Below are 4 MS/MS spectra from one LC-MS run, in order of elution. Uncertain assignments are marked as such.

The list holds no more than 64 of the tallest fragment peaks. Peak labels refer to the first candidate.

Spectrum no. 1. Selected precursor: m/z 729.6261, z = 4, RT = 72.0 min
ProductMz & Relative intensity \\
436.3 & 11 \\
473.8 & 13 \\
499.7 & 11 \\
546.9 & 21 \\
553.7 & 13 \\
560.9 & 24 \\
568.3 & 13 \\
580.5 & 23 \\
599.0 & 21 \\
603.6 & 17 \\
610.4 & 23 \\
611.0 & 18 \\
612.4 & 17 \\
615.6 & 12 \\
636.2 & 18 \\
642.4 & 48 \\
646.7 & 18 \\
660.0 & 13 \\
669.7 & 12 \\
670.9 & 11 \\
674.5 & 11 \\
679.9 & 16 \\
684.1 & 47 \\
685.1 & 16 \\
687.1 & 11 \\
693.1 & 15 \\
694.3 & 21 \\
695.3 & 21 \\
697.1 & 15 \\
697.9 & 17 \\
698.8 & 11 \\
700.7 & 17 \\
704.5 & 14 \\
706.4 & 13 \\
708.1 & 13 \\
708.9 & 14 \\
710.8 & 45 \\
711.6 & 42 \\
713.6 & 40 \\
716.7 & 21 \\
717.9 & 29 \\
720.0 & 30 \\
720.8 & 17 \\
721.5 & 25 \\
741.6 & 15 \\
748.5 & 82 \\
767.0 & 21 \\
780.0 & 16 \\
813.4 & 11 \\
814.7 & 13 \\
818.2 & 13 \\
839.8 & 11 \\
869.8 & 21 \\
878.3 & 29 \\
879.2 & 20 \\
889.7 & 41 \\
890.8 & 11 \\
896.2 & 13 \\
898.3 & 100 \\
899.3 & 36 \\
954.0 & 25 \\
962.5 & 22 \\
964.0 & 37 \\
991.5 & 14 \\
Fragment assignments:
684.1 → y12^2
898.3 → y16^2
642.4 → y17^3 +E
878.3 → b8
560.9 → b10^2 +LE
710.8 → b13^2 +GNE
962.5 → b17^2 or y17^2
991.5 → b9 or y9
879.2 → b8 M+1
Suggested sequence: LGEHN[Deamidated]INVLEGNEQFIDAANIIKHPK isolated at M+1
Estimated confidence: unlikely, 30%
Runners-up: LGEHNIN[Deamidated]VLEGNEQ[Deamidated]FIDAANIIKHPK [unlikely, 10%]; LGEHN[Deamidated]INVLEGNEQ[Deamidated]FIDAANIIKHPK [unlikely, 10%]; LGEHNIN[Deamidated]VLEGNEQFIDAAN[Deamidated]IIKHPK [unlikely, 5%]; something else [possible, 45%]

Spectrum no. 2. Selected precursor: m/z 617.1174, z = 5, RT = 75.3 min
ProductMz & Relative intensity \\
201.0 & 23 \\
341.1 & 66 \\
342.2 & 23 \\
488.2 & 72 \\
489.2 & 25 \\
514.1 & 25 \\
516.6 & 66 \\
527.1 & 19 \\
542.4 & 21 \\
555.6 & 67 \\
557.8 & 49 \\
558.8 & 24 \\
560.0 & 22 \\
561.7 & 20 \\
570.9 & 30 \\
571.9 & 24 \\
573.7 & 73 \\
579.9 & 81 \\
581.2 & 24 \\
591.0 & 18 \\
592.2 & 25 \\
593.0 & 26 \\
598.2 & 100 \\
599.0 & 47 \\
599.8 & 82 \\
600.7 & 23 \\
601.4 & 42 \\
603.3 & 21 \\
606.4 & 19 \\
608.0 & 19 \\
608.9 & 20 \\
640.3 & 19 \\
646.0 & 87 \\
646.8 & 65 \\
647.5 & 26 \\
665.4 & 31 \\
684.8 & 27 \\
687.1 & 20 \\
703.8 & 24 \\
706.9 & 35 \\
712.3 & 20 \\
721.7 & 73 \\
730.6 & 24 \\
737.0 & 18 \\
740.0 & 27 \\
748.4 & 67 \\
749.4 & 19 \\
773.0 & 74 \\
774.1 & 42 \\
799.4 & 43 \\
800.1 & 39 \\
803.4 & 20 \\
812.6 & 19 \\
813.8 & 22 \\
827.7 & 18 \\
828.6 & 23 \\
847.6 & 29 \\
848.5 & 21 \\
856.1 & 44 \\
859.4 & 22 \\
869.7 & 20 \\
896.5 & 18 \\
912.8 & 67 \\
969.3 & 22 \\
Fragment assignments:
341.1 → y3 +PPK
488.2 → y4 +F
601.4 → y5 +I
748.4 → y6 +F
847.6 → y7 +V
799.4 → y15^2
896.5 → y17^2 +PP
201.0 → b2 +TV
646.0 → b12^2
856.1 → b16^2
912.8 → b17^2 +L
969.3 → b18^2 +L
489.2 → y4 M+1
749.4 → y6 M+1
Suggested sequence: TVAPSTC[Carbamidomethyl]SKPTC[Carbamidomethyl]PPPELLGGPSVFIFPPK
Estimated confidence: probable, 90%
Runners-up: none close

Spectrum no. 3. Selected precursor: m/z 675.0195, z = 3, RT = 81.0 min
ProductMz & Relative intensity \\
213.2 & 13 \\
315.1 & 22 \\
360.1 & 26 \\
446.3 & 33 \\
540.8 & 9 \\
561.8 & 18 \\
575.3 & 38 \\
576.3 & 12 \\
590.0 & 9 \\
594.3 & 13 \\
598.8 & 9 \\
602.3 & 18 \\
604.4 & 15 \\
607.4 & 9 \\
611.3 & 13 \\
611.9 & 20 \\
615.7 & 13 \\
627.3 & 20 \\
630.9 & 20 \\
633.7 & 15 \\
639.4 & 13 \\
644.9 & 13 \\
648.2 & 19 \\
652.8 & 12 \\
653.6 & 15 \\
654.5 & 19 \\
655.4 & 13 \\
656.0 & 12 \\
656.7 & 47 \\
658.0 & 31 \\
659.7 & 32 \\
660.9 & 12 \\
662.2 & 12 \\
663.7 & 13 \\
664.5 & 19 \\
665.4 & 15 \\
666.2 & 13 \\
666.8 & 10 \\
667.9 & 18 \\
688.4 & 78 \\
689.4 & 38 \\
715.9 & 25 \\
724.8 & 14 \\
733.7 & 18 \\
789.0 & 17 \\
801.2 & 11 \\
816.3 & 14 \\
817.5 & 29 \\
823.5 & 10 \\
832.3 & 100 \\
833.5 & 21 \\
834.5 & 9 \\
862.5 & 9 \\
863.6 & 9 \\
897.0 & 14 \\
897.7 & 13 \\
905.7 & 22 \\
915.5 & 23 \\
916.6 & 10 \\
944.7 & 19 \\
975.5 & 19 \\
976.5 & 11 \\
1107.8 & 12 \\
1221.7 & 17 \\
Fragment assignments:
446.3 → y4
575.3 → y5 +E
688.4 → y6 +L
915.5 → y8 +NI
654.5 → y11^2 +TQY
832.3 → y15^2
905.7 → y16^2 +F
213.2 → b2 +VL
360.1 → b3 +F
816.3 → b8
944.7 → b9 +Q
1221.7 → b11 +YN
667.9 → b12^2 +I
724.8 → b13^2 +L
789.0 → b14^2 +E
817.5 → b15^2 +G
611.3 → b11^2 or b6-17
576.3 → y5 M+1
689.4 → y6 M+1
916.6 → y8 M+1
Suggested sequence: VLFPGNSTQYNILEGLEK isolated at M+1
Estimated confidence: likely, 75%
Runners-up: VLFPGNSTQYN[Deamidated]ILEGLEK [unlikely, 10%]; something else [unlikely, 15%]

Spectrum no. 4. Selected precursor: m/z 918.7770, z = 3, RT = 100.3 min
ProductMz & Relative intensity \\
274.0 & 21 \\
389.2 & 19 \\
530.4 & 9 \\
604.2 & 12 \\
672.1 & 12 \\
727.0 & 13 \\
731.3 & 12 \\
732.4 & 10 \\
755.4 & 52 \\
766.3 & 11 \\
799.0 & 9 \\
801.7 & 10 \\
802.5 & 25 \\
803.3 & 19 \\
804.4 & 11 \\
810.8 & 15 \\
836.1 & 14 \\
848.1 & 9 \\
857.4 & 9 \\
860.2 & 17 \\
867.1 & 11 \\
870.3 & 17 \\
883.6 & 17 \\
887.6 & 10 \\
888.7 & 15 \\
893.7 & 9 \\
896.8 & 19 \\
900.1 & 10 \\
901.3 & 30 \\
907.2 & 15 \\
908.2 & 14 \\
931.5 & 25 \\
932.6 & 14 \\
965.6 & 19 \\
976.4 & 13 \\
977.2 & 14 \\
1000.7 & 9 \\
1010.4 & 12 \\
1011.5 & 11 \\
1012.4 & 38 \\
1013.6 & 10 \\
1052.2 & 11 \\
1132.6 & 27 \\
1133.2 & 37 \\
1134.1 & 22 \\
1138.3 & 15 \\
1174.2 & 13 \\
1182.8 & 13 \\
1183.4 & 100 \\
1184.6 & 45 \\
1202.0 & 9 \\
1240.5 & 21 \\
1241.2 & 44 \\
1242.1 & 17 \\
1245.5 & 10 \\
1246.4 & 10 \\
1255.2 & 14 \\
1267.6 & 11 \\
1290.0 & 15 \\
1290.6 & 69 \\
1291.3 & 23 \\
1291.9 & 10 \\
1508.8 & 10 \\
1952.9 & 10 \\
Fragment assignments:
389.2 → y3 +DVR
731.3 → y6 +QIT
802.5 → y7 +A
931.5 → y8 +E
1010.4 → b8
1267.6 → b10 +QE
755.4 → b12^2 +Q[Deamidated]I
799.0 → b13^2 +S
1952.9 → b16 +NLE
977.2 → b16^2
1012.4 → b17^2 +A
1133.2 → b19^2 +QI
1183.4 → b20^2 +T
1241.2 → b21^2 +D
1290.6 → b22^2 +V
604.2 → b5-18
932.6 → y8 M+1
Suggested sequence: YC[Carbamidomethyl]GQLQM[Oxidation]IQEQ[Deamidated]ISNLEAQITDVR
Estimated confidence: possible, 55%
Runners-up: YC[Carbamidomethyl]GQLQM[Oxidation]IQEQISN[Deamidated]LEAQITDVR [unlikely, 20%]; YC[Carbamidomethyl]GQLQM[Oxidation]IQEQISNLEAQITDVR isolated at M+1 [unlikely, 5%]; something else [unlikely, 20%]

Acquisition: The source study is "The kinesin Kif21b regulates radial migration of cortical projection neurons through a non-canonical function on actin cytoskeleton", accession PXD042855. Sample: Mus musculus. Experimental condition: material: brain cortex; time: embryonic day 18. The digest was prepared with trypsin. Recorded with CID fragmentation (instrument: Orbitrap Exploris 480). Fragments were measured at unit resolution, so match them within 0.5 m/z.